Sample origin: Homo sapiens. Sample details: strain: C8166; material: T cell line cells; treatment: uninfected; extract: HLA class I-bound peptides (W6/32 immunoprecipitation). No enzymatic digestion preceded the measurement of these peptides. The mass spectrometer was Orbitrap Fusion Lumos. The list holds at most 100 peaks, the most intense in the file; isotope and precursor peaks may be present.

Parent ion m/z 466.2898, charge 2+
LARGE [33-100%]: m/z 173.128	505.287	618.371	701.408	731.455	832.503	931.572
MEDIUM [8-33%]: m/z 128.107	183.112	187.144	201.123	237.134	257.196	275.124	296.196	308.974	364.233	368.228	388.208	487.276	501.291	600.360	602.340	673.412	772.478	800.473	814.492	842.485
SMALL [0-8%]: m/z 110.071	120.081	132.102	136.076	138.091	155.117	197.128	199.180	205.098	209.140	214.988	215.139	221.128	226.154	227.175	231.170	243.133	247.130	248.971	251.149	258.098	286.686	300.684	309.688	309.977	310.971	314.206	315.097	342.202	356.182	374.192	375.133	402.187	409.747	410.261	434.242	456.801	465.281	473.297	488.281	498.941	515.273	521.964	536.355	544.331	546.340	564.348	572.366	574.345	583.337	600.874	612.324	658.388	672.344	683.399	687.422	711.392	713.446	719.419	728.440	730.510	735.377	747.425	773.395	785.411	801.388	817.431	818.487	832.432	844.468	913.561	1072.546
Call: VTLLHHVL
Match confidence: 99%
Modified residues: none
Formula: C44H74N12O10
Calculated mass: 930.5651 Da
Matched intensity: 74%
Bonds covered: 7 of 7
Protein: Inverted formin-2 (INF2, Q27J81)
Location: 798-805
Species: Homo sapiens
Neutral mass: 930.565 Da
Order taken from the database: none
Fragment ions: 110.071 [imm H], 132.102 [y1+], 173.128 [a2+], 183.112 [b2-H2O+], 187.144 [internal-TL-CO], 197.128 [internal-TL-H2O], 199.180 [internal-LL-CO], 201.123 [b2+], 209.140 [internal-HV-CO], 215.139 [internal-TL], 227.175 [internal-LL], 231.170 [y2+], 237.134 [internal-HV], 247.130 [internal-HH-CO], 251.149 [internal-LH], 275.124 [internal-HH], 296.196 [b3-H2O+], 309.688 [y5++], 314.206 [b3+], 342.202 [b6-H2O++], 364.233 [internal-LLH], 368.228 [y3+], 374.192 [internal-HHV], 388.208 [internal-LHH], 465.281 [internal-TLLH], 487.276 [y4-H2O+], 488.281 [y4-H2O+ iso1], 501.291 [internal-LLHH], 505.287 [y4+], 536.355 [a5+], 546.340 [b5-H2O+], 564.348 [b5+], 618.371 [y5+], 673.412 [a6+], 683.399 [b6-H2O+], 701.408 [b6+], 731.455 [y6+], 772.478 [a7+], 800.473 [b7+], 814.492 [y7-H2O+], 832.503 [y7+], 931.572 [precursor+]